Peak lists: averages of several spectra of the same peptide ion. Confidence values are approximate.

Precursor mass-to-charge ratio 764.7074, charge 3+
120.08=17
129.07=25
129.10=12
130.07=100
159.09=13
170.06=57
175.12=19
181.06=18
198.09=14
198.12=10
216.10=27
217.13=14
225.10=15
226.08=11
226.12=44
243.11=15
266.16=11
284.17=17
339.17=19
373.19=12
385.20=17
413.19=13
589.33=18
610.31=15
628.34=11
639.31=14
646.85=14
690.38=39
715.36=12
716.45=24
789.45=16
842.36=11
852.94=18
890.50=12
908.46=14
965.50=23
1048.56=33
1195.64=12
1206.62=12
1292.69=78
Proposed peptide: M[Oxidation]TNPQFAGHPFGTTVTAETLR (prob. 99%)
Modified residues: oxidation on M1
Calculated monoisotopic mass: 2291.1005 Da
Backbone bonds with an ion: 10 of 20
Protein's organism: Escherichia coli
Order not fixed by the main ion series: M1-N3, P4-Q5, F6-H9, G12-T13, A17-L20
Ions assigned: 1292.69 is y12; 690.38 is y6; 1048.56 is y10; 965.50 is y18++; 175.12 is y1; 852.94 is y16++; 589.33 is y5; 120.08 is imm F; 789.45 is y7; 646.85 is y12++; 908.46 is y17-NH3++; 413.19 is FAGH internal; 1195.64 is y11; 890.50 is y8; 373.19 is PQF internal

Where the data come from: Material from Escherichia coli was analysed. The method of fragmentation was HCD.